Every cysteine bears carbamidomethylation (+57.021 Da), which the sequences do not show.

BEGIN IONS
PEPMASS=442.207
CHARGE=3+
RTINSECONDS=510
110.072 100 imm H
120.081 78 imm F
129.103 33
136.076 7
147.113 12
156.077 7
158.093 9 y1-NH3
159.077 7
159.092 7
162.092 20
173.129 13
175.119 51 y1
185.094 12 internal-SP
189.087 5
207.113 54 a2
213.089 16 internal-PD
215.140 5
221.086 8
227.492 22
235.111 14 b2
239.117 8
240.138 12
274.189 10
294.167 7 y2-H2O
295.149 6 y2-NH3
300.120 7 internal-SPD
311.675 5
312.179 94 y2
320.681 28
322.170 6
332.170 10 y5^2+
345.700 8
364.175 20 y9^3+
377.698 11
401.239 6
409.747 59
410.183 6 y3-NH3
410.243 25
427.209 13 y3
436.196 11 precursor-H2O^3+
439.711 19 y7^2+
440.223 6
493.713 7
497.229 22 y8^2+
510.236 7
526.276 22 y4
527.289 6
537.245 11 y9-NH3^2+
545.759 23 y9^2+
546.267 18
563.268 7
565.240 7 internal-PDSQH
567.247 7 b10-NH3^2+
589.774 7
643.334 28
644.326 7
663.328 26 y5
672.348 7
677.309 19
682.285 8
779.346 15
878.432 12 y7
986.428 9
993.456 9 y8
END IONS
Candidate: FSPDSQHVDHR [0.99]
PTMs: none
Molecular formula: C56H81N19O19
Calculated monoisotopic mass: 1323.5956 Da
Precursor neutral mass: 1323.599 Da

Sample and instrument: Species sampled: Bos taurus. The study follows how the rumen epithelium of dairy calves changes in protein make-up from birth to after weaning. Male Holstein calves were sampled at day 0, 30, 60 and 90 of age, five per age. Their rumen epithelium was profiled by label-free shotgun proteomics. Sample details: strain: Holstein; material: rumen epithelium. Protease used: trypsin. The mass spectrometer used was Q Exactive HF, with HCD as the fragmentation method.